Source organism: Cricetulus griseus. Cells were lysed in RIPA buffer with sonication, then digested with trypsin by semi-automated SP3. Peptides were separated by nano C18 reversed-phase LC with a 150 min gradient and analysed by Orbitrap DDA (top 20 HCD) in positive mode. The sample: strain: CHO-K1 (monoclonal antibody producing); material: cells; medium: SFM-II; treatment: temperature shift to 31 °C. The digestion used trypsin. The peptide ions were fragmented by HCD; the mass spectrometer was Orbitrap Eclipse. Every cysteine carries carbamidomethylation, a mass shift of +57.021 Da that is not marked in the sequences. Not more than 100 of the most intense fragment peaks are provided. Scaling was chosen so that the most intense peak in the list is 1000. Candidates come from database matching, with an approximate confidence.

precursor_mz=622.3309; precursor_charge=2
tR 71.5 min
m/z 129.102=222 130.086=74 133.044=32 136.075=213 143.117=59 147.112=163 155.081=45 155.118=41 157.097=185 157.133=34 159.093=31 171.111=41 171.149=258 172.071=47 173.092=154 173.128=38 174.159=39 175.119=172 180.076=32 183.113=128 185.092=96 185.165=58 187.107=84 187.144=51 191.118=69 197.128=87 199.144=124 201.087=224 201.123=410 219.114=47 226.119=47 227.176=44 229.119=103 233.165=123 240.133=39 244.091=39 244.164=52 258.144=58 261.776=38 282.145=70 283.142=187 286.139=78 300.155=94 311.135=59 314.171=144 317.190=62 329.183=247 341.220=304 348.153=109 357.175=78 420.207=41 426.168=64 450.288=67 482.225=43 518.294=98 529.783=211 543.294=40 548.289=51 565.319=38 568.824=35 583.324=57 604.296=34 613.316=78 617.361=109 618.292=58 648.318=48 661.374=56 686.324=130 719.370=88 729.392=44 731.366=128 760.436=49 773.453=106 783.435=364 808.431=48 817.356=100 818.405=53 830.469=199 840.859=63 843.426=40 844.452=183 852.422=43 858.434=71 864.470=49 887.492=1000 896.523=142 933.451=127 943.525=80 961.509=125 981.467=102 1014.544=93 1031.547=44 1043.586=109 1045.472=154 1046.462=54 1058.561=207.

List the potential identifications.
AEFLSLNQPPK
Probability correct: 90%

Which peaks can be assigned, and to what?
{"y1-H2O": 129.102, "y1-NH3": 130.086, "y1": 147.112, "a2": 173.092, "b2": 201.087, "y2": 244.164, "y3": 341.220, "b3": 348.153, "y5": 583.324, "y7": 783.435, "y8": 896.523, "y9": 1043.586}